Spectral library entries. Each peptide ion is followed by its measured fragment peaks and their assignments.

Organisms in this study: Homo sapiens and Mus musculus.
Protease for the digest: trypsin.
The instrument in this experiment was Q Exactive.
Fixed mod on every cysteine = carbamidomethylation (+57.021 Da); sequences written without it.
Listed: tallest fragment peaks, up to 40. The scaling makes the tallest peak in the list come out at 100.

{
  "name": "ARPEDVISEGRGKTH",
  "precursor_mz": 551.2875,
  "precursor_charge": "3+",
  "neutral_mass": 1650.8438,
  "peaks": {"129.066": [21, "y2++"],"129.102": 87,"147.112": 23,"156.077": [94, "y1+"],"167.055": 23,"171.077": 21,"171.111": 21,"175.119": 30,"211.119": [43, "b2-NH3+"],"225.043": 31,"239.094": 99,"272.172": 20,"295.104": 25,"296.104": 29,"299.061": 27,"300.064": 31,"328.185": [25, "y6++"],"370.121": 23,"388.241": 21,"411.199": 66,"471.301": 24,"478.604": 24,"478.934": 42,"500.265": 21,"535.954": 36,"545.282": [61, "prec-H2O+++"],"569.265": [68, "b5+"],"572.352": 32,"668.334": [62, "b6+"],"669.363": 29,"698.372": [42, "b13++"],"712.863": [26, "y13++"],"717.396": 51,"717.899": 100,"718.387": 51,"726.892": 30,"732.381": 44,"757.900": 50,"821.394": 33,"871.437": [49, "y8+"]}
}
Match probability: 99%

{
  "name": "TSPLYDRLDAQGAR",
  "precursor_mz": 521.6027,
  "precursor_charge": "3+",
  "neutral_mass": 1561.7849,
  "peaks": {"116.071": 12,"129.102": 13,"136.075": [4, "imm(Y)"],"143.081": 8,"144.047": 5,"160.043": 3,"161.092": [31, "a2+"],"162.058": 3,"175.118": [8, "y1+"],"176.020": 4,"178.053": 6,"183.149": [34, "int PL-CO"],"189.087": [15, "b2+"],"210.025": 11,"211.144": [11, "int PL"],"212.040": 6,"220.926": 8,"269.955": 7,"274.001": 3,"292.012": 7,"299.061": 6,"301.058": 7,"303.176": [3, "y3+"],"309.950": 5,"443.745": [18, "y8++"],"458.908": [34, "y12+++"],"500.921": 7,"501.258": [14, "y9++"],"502.272": [18, "y5+"],"582.790": [100, "y10++"],"617.298": [3, "y6+"],"639.332": [82, "y11++"],"663.305": 4,"679.347": [6, "y12-NH3++"],"687.858": [96, "y12++"],"730.375": [3, "y7+"],"731.378": [4, "y13++"],"776.396": 3,"873.445": 6,"1147.552": [3, "y10-NH3+"]}
}
Match probability: 99%